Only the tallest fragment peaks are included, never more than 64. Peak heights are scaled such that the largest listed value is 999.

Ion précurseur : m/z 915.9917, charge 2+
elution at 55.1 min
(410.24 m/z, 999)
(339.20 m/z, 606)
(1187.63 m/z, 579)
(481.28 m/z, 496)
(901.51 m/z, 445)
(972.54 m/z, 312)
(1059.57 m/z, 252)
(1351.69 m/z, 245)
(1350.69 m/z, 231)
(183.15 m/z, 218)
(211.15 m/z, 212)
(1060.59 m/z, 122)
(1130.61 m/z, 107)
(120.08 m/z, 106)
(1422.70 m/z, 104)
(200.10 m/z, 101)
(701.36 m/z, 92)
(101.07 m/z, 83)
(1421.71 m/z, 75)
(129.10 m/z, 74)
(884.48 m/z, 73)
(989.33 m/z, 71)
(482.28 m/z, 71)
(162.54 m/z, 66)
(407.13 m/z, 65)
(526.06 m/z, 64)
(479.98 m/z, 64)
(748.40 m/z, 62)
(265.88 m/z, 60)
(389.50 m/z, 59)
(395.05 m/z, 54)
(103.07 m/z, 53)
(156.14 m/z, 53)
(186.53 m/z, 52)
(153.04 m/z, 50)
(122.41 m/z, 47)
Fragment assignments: 410.24 b4 | 339.20 b3 | 1187.63 y13 | 481.28 b5 | 901.51 y9 | 972.54 y10 | 1059.57 y11 | 1351.69 y14+i | 1350.69 y14 | 183.15 a2 | 211.15 b2 | 1130.61 y12 | 200.10 int. QA | 701.36 b7 | 101.07 imm. Q | 1421.71 y15 | 884.48 y9-NH3
Candidate: (+26.02)-ALQAAYGASAPSVTSAALR - good
Modifications: an acetaldehyde adduct on the N-terminus
Calculated monoisotopic mass: 1829.9636 Da
Precursor mass error: +2.9 ppm
Share of listed intensity explained: 80%
Bonds covered: 9 of 18
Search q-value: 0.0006
Source protein: Aflatoxin B1 aldehyde reductase member 2 (AKR7A2, O43488)
Residues: 279-297
Observed mass: 1829.969 Da
Order taken from the database: A1-L2, P11-R19

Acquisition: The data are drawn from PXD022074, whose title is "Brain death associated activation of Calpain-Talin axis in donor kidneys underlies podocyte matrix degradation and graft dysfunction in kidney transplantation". This sample is of Homo sapiens origin. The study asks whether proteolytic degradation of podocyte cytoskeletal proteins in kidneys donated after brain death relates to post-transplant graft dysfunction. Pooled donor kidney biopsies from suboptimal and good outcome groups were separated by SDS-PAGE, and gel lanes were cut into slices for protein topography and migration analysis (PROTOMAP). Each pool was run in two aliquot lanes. Conditions of this sample: run type: fraction series; material: kidney cortex biopsy, pooled; fraction: gel slice 16. The sample was digested using trypsin. Spectra were acquired on Q Exactive HF.